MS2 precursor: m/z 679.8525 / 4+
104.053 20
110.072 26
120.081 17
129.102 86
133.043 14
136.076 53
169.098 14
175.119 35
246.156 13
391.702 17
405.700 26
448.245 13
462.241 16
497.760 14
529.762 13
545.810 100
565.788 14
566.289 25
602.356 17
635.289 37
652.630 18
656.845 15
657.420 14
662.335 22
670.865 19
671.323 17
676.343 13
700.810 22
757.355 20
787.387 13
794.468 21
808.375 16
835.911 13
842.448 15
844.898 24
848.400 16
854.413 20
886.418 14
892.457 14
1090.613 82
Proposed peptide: KIEAAHC[Carbamidomethyl]LAC[Carbamidomethyl]DMLIPAQHQLLQR (90%)
Formula: C116H194N36O33S3 | Calculated mass: 2715.3771 Da | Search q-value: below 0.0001 | Protein match: A-kinase anchor protein 8 (Akap8, Q9DBR0) | Species: Mus musculus | Measured neutral mass: 2715.381 Da | Order not shown by the fragments: K1-C7, C10-D11, P15-Q17, H18-Q22
Ion assignments: 104.053 is immonium M, 110.072 is immonium H, 133.043 is immonium C(cam), 169.098 is internal PA, 175.119 is y1, 405.700 is b7++, 462.241 is b8++, 497.760 is b9++, 545.810 is y9++, 602.356 is y10++, 635.289 is b11++, 700.810 is b12++, 757.355 is b13++, 794.468 is y6, 1090.613 is y9

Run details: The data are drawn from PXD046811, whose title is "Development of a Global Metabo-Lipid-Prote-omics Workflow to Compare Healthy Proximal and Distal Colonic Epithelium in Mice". Sample from Mus musculus. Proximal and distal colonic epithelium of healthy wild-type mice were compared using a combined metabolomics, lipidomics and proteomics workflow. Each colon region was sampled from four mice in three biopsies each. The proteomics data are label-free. Conditions of this sample: genotype: wild type; health: healthy. The sample was digested using trypsin. Setup: Q Exactive HF-X, HCD.